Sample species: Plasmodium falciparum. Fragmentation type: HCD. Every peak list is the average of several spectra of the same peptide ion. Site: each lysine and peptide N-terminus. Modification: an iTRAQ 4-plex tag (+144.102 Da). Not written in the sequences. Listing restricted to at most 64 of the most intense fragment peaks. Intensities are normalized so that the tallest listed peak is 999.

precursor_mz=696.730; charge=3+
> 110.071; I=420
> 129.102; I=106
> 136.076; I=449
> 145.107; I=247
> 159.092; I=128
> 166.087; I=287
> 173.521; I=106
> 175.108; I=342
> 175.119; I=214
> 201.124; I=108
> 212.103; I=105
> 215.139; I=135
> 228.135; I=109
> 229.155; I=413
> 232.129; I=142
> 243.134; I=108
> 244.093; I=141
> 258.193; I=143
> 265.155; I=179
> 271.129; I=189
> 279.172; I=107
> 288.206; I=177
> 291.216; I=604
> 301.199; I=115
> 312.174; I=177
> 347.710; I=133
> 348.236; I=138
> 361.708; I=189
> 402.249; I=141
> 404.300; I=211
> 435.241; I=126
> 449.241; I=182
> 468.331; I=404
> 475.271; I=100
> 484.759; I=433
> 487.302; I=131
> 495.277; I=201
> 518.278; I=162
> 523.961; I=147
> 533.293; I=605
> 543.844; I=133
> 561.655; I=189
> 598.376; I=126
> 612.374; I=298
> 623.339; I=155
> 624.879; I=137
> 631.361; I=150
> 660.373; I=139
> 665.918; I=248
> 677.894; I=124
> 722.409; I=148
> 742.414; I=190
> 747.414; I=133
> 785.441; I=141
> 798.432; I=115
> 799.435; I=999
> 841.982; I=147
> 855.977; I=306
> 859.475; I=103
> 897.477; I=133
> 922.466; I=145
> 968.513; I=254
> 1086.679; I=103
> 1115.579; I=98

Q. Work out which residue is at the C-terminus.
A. F = phenylalanine.

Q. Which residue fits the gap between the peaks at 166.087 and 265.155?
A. Peak-to-peak difference 99.068; matches valine (V), residue mass 99.068.

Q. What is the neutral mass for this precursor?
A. Evaluating 3 × (m/z − 1.00728) gives 2087.168 Da.

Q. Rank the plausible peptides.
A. SILKDQIHMENIIVF
Estimated confidence: confident

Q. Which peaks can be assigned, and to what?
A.
b11^2 799.435
H immonium 110.071
b12^2 855.977
b8^2 612.374
y1 166.087
tag ion 145.107
b10^2 742.414
y2 265.155
b7^2 543.844
b6^2 487.302
b9^2 677.894
b7 1086.679

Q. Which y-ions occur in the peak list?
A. y1 and y2.

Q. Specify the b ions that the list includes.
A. b6, b7, b8, b9, b10, b11 and b12.

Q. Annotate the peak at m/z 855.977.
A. For m/z 855.977, the assignment is b12^2: the first 12 residues (SILKDQIHMENI), charge 2+.